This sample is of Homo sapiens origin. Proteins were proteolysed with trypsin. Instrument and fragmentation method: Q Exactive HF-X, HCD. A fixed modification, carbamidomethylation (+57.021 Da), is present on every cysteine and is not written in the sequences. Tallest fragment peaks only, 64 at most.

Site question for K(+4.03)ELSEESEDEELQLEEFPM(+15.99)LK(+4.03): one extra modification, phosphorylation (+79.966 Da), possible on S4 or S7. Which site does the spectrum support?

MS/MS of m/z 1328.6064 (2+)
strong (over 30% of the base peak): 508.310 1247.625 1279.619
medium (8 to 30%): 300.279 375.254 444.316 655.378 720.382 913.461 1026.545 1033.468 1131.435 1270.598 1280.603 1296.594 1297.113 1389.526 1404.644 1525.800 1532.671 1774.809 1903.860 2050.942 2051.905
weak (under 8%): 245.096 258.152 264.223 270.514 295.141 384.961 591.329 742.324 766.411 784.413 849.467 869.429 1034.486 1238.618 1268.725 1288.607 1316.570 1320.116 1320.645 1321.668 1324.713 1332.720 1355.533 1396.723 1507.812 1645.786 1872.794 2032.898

The modification resides on S7; written in full, K(+4.03)ELSEES(+79.97)EDEELQLEEFPM(+15.99)LK(+4.03). The ions b5 at 591.329 and b6 at 720.382 fit S7 and not S4.

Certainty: 0.95
What each peak is: y2 264.22, y4 508.31, y5 655.38, y6 784.41, y7 913.46, y8 1026.55, y11 1396.72, b3 375.25, b5 591.33, b6 720.38, b9 1131.44, b11 1389.53, b15 1872.79, y6-H2O 766.41, y7-CH4SO 849.47, b9-H3PO4 1033.47, b12-H3PO4 1404.64, b13-H3PO4 1532.67, b14-H3PO4 1645.79, b15-H3PO4 1774.81, b16-H3PO4 1903.86, b17-H3PO4 2050.94, parent-H3PO4²⁺ 1279.62, int. PM(+15.99) 245.10